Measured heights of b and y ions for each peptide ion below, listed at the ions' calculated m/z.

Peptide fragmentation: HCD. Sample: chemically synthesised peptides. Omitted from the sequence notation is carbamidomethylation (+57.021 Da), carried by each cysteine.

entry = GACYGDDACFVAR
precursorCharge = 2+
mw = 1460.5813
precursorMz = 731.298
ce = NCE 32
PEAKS
- mz[129.066]=56 "b2"
- mz[175.119]=98 "y1"
- mz[246.156]=148 "y2"
- mz[289.096]=443 "b3"
- mz[345.224]=87 "y3"
- mz[452.160]=9 "b4"
- mz[492.293]=106 "y4"
- mz[509.181]=6 "b5"
- mz[587.253]=15 "y10++"
- mz[624.208]=6 "b6"
- mz[652.324]=148 "y5"
- mz[667.269]=24 "y11++"
- mz[723.361]=316 "y6"
- mz[739.235]=5 "b7"
- mz[810.272]=4 "b8"
- mz[838.388]=270 "y7"
- mz[953.415]=206 "y8"
- mz[1010.436]=1000 "y9"
- mz[1173.499]=524 "y10"
- mz[1333.530]=30 "y11"

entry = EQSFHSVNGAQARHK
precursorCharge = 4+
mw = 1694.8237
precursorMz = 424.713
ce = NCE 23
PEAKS
- mz[147.113]=76 "y1"
- mz[258.108]=28 "b2"
- mz[384.217]=177 "y7++"
- mz[402.215]=225 "y11+++"
- mz[441.239]=564 "y8++"
- mz[451.237]=207 "y12+++"
- mz[480.248]=1000 "y13+++"
- mz[490.773]=33 "y9++"
- mz[534.289]=212 "y10++"
- mz[602.818]=72 "y11++"
- mz[639.369]=28 "y5"

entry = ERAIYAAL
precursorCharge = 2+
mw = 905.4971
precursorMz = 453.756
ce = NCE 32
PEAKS
- mz[132.102]=788 "y1"
- mz[203.139]=337 "y2"
- mz[286.151]=39 "b2"
- mz[357.188]=43 "b3"
- mz[470.272]=154 "b4"
- mz[633.336]=466 "b5"
- mz[704.373]=1000 "b6"
- mz[775.410]=558 "b7"

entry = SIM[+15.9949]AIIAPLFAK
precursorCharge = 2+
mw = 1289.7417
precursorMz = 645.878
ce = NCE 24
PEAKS
- mz[147.113]=12 "y1"
- mz[201.123]=80 "b2"
- mz[218.150]=30 "y2"
- mz[348.159]=241 "b3"
- mz[365.218]=26 "y3"
- mz[419.196]=438 "b4"
- mz[436.784]=5 "y8++"
- mz[532.280]=334 "b5"
- mz[545.820]=695 "y10++"
- mz[575.355]=212 "y5"
- mz[602.362]=27 "y11++"
- mz[645.364]=159 "b6"
- mz[646.392]=578 "y6"
- mz[716.401]=51 "b7"
- mz[759.476]=1000 "y7"
- mz[872.560]=293 "y8"
- mz[926.538]=5 "b9"
- mz[943.598]=341 "y9"
- mz[1073.606]=13 "b10"
- mz[1090.633]=142 "y10"
- mz[1144.643]=9 "b11"

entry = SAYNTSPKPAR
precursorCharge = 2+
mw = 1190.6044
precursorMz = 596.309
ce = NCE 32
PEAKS
- mz[159.076]=159 "b2"
- mz[175.119]=131 "y1"
- mz[246.156]=21 "y2"
- mz[284.682]=41 "y5++"
- mz[322.140]=166 "b3"
- mz[328.198]=50 "y6++"
- mz[343.209]=419 "y3"
- mz[378.722]=68 "y7++"
- mz[435.743]=346 "y8++"
- mz[436.183]=90 "b4"
- mz[471.304]=49 "y4"
- mz[509.254]=64 "b10++"
- mz[517.275]=859 "y9++"
- mz[537.230]=73 "b5"
- mz[552.793]=144 "y10++"
- mz[568.357]=1000 "y5"
- mz[624.262]=33 "b6"
- mz[655.389]=670 "y6"
- mz[756.436]=557 "y7"
- mz[849.410]=18 "b8"
- mz[870.479]=607 "y8"
- mz[1017.500]=59 "b10"
- mz[1033.542]=206 "y9"

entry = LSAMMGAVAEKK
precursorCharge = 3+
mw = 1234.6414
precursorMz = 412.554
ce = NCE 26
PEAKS
- mz[147.113]=118 "y1"
- mz[201.123]=197 "b2"
- mz[238.147]=28 "y4++"
- mz[275.208]=256 "y2"
- mz[287.682]=21 "y5++"
- mz[351.711]=29 "y7++"
- mz[404.250]=126 "y3"
- mz[417.231]=314 "y8++"
- mz[475.287]=311 "y4"
- mz[482.751]=329 "y9++"
- mz[518.270]=428 "y10++"
- mz[561.786]=784 "y11++"
- mz[574.356]=208 "y5"
- mz[645.393]=159 "y6"
- mz[662.300]=34 "b7"
- mz[702.414]=1000 "y7"
- mz[833.455]=820 "y8"
- mz[964.495]=174 "y9"

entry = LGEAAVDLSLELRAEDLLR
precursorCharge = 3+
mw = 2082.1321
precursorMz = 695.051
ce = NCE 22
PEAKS
- mz[171.113]=212 "b2"
- mz[300.155]=284 "b3"
- mz[371.193]=293 "b4"
- mz[401.287]=58 "y3"
- mz[442.230]=297 "b5"
- mz[493.293]=44 "y8++"
- mz[541.298]=252 "b6"
- mz[557.814]=49 "y9++"
- mz[614.356]=66 "y10++"
- mz[656.325]=76 "b7"
- mz[657.872]=220 "y11++"
- mz[684.380]=23 "b13++"
- mz[714.414]=218 "y12++"
- mz[716.394]=34 "y6"
- mz[771.928]=914 "y13++"
- mz[821.462]=1000 "y14++"
- mz[841.933]=30 "b16++"
- mz[856.981]=809 "y15++"
- mz[892.499]=614 "y16++"
- mz[957.021]=220 "y17++"
- mz[985.531]=454 "y18++"

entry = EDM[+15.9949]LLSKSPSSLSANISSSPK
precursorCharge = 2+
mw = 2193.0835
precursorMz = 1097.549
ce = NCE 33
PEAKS
- mz[244.166]=449 "y2"
- mz[245.077]=93 "b2"
- mz[331.198]=96 "y3"
- mz[392.112]=563 "b3"
- mz[505.196]=269 "b4"
- mz[505.262]=213 "y5"
- mz[705.312]=93 "b6"
- mz[732.389]=156 "y7"
- mz[788.912]=125 "y16++"
- mz[803.426]=121 "y8"
- mz[845.422]=100 "b16++"
- mz[845.455]=100 "y17++"
- mz[890.458]=194 "y9"
- mz[920.439]=144 "b8"
- mz[1274.659]=1000 "y13"
- mz[1361.691]=740 "y14"
- mz[1489.786]=246 "y15"
- mz[1576.818]=344 "y16"
- mz[1689.902]=149 "y17"

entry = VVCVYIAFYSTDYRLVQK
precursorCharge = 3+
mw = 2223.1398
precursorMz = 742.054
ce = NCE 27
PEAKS
- mz[147.113]=67 "y1"
- mz[199.144]=218 "b2"
- mz[275.171]=54 "y2"
- mz[359.175]=289 "b3"
- mz[374.240]=11 "y3"
- mz[403.748]=15 "y6++"
- mz[458.243]=40 "b4"
- mz[555.301]=17 "y9++"
- mz[621.307]=26 "b5"
- mz[636.833]=52 "y10++"
- mz[710.367]=159 "y11++"
- mz[745.886]=370 "y12++"
- mz[802.428]=319 "y13++"
- mz[806.488]=72 "y6"
- mz[883.959]=849 "y14++"
- mz[921.515]=25 "y7"
- mz[933.493]=393 "y15++"
- mz[952.496]=13 "b8"
- mz[1013.509]=1000 "y16++"
- mz[1022.563]=38 "y8"
- mz[1063.043]=73 "y17++"
- mz[1109.595]=105 "y9"
- mz[1272.658]=84 "y10"
- mz[1419.727]=74 "y11"
- mz[1490.764]=78 "y12"
- mz[1603.848]=23 "y13"

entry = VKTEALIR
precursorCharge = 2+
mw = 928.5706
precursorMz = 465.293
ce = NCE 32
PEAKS
- mz[175.119]=83 "y1"
- mz[228.171]=124 "b2"
- mz[288.203]=14 "y2"
- mz[329.218]=23 "b3"
- mz[401.287]=30 "y3"
- mz[415.758]=207 "y7++"
- mz[472.324]=132 "y4"
- mz[601.367]=192 "y5"
- mz[702.414]=1000 "y6"
- mz[830.509]=56 "y7"

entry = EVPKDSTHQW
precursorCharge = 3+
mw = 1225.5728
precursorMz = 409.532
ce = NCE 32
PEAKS
- mz[205.097]=900 "y1"
- mz[229.118]=162 "b2"
- mz[333.156]=215 "y2"
- mz[451.212]=387 "y7++"
- mz[470.215]=367 "y3"
- mz[499.738]=1000 "y8++"
- mz[658.294]=247 "y5"
- mz[773.321]=707 "y6"
- mz[901.416]=540 "y7"

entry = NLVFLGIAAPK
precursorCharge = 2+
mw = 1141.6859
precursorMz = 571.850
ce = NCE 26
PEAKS
- mz[147.113]=8 "y1"
- mz[228.134]=476 "b2"
- mz[244.166]=104 "y2"
- mz[315.203]=83 "y3"
- mz[327.203]=487 "b3"
- mz[386.240]=35 "y4"
- mz[408.753]=11 "y8++"
- mz[458.287]=19 "y9++"
- mz[474.271]=69 "b4"
- mz[499.324]=23 "y5"
- mz[514.829]=12 "y10++"
- mz[556.345]=276 "y6"
- mz[587.355]=42 "b5"
- mz[644.377]=9 "b6"
- mz[669.429]=231 "y7"
- mz[757.461]=9 "b7"
- mz[816.498]=1000 "y8"
- mz[828.498]=17 "b8"
- mz[899.535]=12 "b9"
- mz[915.566]=829 "y9"
- mz[1028.650]=6 "y10"

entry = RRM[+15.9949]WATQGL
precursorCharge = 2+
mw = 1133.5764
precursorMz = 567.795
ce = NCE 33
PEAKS
- mz[132.102]=757 "y1"
- mz[189.123]=1000 "y2"
- mz[313.210]=286 "b2"
- mz[317.182]=584 "y3"
- mz[409.708]=450 "b6++"
- mz[418.230]=440 "y4"
- mz[460.245]=191 "b3"
- mz[473.737]=282 "b7++"
- mz[502.248]=807 "b8++"
- mz[675.346]=272 "y6"